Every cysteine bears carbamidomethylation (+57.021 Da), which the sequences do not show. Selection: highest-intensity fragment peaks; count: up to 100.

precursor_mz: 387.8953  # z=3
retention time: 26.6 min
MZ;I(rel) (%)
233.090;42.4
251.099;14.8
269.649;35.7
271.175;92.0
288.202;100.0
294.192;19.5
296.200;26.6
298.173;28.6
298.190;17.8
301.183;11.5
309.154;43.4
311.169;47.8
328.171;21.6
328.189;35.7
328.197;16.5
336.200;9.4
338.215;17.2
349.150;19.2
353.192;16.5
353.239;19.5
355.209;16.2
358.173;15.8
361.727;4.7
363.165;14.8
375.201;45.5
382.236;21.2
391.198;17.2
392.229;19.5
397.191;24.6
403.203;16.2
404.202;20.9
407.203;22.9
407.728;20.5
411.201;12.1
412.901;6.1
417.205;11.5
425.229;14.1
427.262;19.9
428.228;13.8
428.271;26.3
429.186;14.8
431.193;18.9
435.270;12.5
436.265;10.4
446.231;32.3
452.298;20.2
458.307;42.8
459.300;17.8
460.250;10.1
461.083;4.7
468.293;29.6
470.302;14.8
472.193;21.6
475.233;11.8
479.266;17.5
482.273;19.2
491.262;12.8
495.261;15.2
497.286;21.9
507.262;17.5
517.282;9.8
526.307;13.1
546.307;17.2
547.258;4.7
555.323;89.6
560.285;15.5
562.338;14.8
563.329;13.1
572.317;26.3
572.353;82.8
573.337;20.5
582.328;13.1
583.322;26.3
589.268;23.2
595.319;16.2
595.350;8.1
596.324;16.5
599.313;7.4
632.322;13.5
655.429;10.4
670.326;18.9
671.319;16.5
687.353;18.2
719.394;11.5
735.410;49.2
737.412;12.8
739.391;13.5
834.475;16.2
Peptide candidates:
1. QKAVYNAVLR (confidence 98%)
Modified residues: none
Chemical formula: C52H88N16O14
Monoisotopic mass: 1160.6666 Da
Precursor error: -2.2 ppm
Intensity explained: 32%
Bond coverage: 5 of 9
Protein: Xaa-Pro aminopeptidase (SAMN05444388_109128, A0A1M5S5B0)
Position in protein: 289-298
Species: Flavobacterium johnsoniae
Order not fixed by the main ion series: Q1-A3, A7-V8, L9-R10
Annotated peaks: y_2 at 288.202, y_4 at 458.307, y_5 at 572.353, y_6 at 735.410, y_7 at 834.475, b_3 at 328.197, b_4 at 427.262, y_2-17 at 271.175, y_5-17 at 555.323, b_3-17 at 311.169, b_5-18 at 572.317, b_6-17 at 687.353, int YNA at 349.150

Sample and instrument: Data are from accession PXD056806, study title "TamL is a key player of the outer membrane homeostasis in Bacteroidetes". The sample analysed here came from Flavobacterium johnsoniae. Sample details: medium: CYE medium. For digestion, trypsin was used. Mass spectrometer used: timsTOF Pro.